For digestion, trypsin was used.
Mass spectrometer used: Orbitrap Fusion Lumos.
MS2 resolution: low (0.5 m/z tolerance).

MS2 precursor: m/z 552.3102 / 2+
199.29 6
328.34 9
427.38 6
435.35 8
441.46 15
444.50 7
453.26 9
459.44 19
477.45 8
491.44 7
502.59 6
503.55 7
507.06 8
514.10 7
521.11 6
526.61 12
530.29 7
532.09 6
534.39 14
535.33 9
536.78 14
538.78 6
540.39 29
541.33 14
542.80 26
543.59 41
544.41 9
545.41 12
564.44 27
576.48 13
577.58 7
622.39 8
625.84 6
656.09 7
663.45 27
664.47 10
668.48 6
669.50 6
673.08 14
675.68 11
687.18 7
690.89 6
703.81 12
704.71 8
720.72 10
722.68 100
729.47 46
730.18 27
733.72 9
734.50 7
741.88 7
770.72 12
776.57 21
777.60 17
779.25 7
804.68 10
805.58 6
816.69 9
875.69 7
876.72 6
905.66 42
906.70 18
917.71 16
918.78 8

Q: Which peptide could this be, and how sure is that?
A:
1) VVEIVEM[Oxidation]LR (0.99)

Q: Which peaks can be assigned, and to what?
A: 435.35 is y3, 564.44 is y4, 663.45 is y5, 776.57 is y6, 905.66 is y7, 199.29 is b2, 328.34 is b3, 441.46 is b4, 540.39 is b5, 669.50 is b6, 816.69 is b7, 543.59 is p-H2O(2+), 541.33 is b5 13C, 664.47 is y5 13C, 906.70 is y7 13C

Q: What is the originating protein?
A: NADH dehydrogenase [ubiquinone] flavoprotein 2, mitochondrial (SELMODRAFT_165405, D8QUD2), residues 205 to 213; number of other genes with the same peptide: 1.

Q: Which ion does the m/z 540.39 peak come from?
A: m/z 540.39 = b5; the first 5 residues (VVEIV), charge 1+.

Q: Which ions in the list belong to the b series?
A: b2, b3, b4, b5, b6 and b7.